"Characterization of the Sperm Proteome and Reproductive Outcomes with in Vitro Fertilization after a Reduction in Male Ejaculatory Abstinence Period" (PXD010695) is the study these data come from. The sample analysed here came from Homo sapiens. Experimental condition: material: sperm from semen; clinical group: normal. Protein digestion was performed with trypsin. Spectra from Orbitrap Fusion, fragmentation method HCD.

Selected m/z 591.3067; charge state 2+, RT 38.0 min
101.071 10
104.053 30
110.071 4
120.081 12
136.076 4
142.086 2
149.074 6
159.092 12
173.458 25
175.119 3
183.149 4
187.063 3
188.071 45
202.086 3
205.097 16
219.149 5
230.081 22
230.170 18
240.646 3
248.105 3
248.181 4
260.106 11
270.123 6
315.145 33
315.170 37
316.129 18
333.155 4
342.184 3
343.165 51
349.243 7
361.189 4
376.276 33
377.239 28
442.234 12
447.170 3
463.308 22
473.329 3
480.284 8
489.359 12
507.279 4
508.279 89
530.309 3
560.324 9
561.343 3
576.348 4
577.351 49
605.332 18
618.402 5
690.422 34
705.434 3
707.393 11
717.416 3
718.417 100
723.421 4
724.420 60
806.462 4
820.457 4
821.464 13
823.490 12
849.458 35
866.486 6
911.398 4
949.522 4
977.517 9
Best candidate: (tmt)-FMPIMQW (99%)
Modifications: a TMT 6/10/11-plex tag on the N-terminus; Precursor mass error: +1.1 ppm; Bond coverage: 6 of 6; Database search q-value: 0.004; From protein: Ubiquitin-like modifier-activating enzyme 1 (UBA1, P22314); Specificity: one end was not made by the enzyme
Peak annotations:
imm Q	101.071
imm M	104.053
imm F	120.081
imm W	159.092
y1	205.097
tag ion	230.170
y2-H2O	315.145
y2-NH3	316.129
y2	333.155
internal-MPI	342.184
a1	349.243
b1	377.239
y3-NH3	447.170
a2	480.284
b2	508.279
b3	605.332
a4	690.422
b4	718.417
a5	821.464
b5	849.458
a6	949.522
b6	977.517